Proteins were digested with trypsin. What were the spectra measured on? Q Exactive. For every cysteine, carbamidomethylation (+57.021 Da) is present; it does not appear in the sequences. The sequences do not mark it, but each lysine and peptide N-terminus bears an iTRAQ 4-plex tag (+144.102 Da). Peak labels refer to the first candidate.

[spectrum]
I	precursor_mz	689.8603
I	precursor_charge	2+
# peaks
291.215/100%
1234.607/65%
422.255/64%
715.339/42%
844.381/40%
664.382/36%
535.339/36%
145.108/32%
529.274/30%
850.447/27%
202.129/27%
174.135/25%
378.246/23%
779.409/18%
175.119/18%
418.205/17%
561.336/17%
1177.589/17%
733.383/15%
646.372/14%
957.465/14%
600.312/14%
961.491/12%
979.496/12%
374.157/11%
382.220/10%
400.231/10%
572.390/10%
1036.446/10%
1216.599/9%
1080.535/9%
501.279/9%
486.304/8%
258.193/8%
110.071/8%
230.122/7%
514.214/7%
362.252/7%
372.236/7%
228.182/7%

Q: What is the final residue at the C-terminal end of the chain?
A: Lysine, symbol K.

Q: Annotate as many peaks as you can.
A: {"y1": 291.215, "y2": 422.255, "y3": 535.339, "y4": 664.382, "y5": 779.409, "y6": 850.447, "y7": 979.496, "y8": 1080.535, "y9": 1177.589, "b1": 202.129, "b3": 400.231, "b4": 529.274, "b5": 600.312, "b6": 715.339, "b7": 844.381, "b8": 957.465, "y4-18": 646.372, "b3-18": 382.220, "a1": 174.135, "a3": 372.236, "a4": 501.279, "int(PTEAD)": 514.214, "tag ion": 145.108}

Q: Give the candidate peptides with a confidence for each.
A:
1. GPTEADELMK: high

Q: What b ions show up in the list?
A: b1, b3, b4, b5, b6, b7 and b8.

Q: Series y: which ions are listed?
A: y1, y2, y3, y4, y5, y6, y7, y8 and y9.